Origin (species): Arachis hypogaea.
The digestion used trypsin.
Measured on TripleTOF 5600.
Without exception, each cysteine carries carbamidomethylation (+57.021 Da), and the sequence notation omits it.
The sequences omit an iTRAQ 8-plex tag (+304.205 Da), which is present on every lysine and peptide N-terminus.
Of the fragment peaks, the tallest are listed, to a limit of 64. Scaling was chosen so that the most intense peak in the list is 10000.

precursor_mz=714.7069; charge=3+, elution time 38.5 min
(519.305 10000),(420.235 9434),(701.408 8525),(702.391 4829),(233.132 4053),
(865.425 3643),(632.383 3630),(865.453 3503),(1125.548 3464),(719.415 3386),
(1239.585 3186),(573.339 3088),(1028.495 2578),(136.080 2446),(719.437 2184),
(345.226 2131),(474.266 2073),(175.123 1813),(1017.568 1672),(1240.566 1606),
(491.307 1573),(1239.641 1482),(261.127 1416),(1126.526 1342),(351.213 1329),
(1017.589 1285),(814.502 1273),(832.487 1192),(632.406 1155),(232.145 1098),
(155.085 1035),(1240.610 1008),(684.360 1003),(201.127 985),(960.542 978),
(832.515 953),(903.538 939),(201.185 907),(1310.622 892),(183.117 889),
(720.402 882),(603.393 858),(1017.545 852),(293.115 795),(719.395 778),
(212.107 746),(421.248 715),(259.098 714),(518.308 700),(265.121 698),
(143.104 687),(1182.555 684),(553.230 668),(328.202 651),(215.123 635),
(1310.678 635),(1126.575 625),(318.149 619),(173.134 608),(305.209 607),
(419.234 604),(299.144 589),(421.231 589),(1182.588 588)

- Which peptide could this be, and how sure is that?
  DVISLAGGPYYEVELGR [confident]

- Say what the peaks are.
  y3 = 345.226; y4 = 474.266; y5 = 573.339; y6 = 702.391; y7 = 865.453; y8 = 1028.495; y9 = 1125.548; y10 = 1182.588; y11 = 1239.585; y12 = 1310.622; b1 = 420.235; b2 = 519.305; b3 = 632.383; b4 = 719.415; b5 = 832.515; b6 = 903.538; b8 = 1017.589; y3-NH3 = 328.202; y6-H2O = 684.360; b4-H2O = 701.408; b5-H2O = 814.502; a2 = 491.307; int. PYYE = 553.230; intact tag = 305.209

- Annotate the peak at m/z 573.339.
  m/z 573.339 = y5; the last 5 residues (VELGR), charge 1+.

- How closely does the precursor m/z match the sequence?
  By calculation the m/z is 714.7177, which means an error of -15.0 ppm.

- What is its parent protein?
  Peroxidase (Ahy_B05g079661, A0A444ZAI4), residues 133 to 149 (not unique: other genes encoding it, 1).